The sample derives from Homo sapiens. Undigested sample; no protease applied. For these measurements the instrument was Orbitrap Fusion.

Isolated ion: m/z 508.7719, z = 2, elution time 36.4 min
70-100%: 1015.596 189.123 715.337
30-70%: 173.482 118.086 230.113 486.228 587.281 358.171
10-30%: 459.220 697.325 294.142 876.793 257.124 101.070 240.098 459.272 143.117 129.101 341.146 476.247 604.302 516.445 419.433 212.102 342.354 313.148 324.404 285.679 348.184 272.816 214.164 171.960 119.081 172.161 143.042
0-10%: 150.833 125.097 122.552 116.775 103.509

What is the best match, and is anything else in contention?
TQTQQQIAV
Probability correct: 99%

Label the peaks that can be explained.
189.123: y2, 715.337: b6, 118.086: y1, 230.113: b2, 486.228: int(QTQQ), 587.281: b5, 358.171: int(QTQ), 459.220: b4, 697.325: b6-H2O, 101.070: Q immonium, 212.102: b2-H2O, 313.148: b3-H2O

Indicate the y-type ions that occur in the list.
y1 and y2.

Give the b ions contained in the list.
b2, b4, b5 and b6.

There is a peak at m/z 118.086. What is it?
Peak m/z 118.086 -> y1: the last residue (V), charge 1+.

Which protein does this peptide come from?
Nuclear transcription factor Y subunit alpha (NFYA, P23511), residues 146 to 154.